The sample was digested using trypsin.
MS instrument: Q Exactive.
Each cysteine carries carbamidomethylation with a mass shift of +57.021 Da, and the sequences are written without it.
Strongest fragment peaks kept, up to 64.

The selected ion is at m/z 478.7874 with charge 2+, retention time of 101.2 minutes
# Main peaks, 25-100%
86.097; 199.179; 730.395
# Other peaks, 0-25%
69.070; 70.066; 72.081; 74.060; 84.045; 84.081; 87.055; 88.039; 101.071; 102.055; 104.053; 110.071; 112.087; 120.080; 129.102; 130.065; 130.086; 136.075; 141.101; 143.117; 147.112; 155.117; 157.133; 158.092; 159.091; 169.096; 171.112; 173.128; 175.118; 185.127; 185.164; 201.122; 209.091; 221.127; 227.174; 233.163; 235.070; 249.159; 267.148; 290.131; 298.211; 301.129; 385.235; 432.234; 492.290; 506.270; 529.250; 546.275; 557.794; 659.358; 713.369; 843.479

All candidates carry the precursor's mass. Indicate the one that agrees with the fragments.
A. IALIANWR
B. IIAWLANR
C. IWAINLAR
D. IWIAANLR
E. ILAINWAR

Candidate E, ILAINWAR.

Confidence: high
Peak assignments: 175.118 -> y(1)+, 432.234 -> y(3)+, 546.275 -> y(4)+, 659.358 -> y(5)+, 730.395 -> y(6)+, 843.479 -> y(7)+, 227.174 -> b(2)+, 298.211 -> b(3)+, 158.092 -> y(1)-NH3+, 529.250 -> y(4)-NH3+, 713.369 -> y(6)-NH3+, 199.179 -> a(2)+, 157.133 -> int(LA-CO), 185.127 -> int(LA), 301.129 -> int(NW), 86.097 -> imm. L/I, 87.055 -> imm. N, 112.087 -> imm. R-NH3, 159.091 -> imm. W